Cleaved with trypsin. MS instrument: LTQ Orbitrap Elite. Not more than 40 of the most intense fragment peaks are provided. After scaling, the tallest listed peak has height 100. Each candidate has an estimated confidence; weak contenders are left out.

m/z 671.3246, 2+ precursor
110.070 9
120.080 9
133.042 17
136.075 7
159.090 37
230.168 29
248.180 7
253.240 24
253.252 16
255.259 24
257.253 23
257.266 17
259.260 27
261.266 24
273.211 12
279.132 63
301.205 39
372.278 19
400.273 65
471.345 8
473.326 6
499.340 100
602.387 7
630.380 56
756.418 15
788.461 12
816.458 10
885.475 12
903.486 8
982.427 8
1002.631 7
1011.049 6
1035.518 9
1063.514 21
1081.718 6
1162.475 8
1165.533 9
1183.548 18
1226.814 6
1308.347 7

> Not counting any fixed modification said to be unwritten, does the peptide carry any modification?
Yes - a TMT 6/10/11-plex tag on the N-terminus and carbamidomethylation on C7.

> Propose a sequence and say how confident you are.
[+229.1629]-AVVMWSC[+57.0215]PY
Confidence: secure
Other possibilities: none found

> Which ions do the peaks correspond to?
133.04 = imm(C(cam)), 136.08 = imm(Y), 159.09 = imm(W), 230.17 = tag ion, 273.21 = a1, 279.13 = y2, 301.21 = b1, 372.28 = a2, 400.27 = b2, 471.35 = a3, 499.34 = b3, 602.39 = a4, 630.38 = b4, 788.46 = a5, 816.46 = b5, 885.48 = b6-H2O, 903.49 = b6, 1035.52 = a7, 1063.51 = b7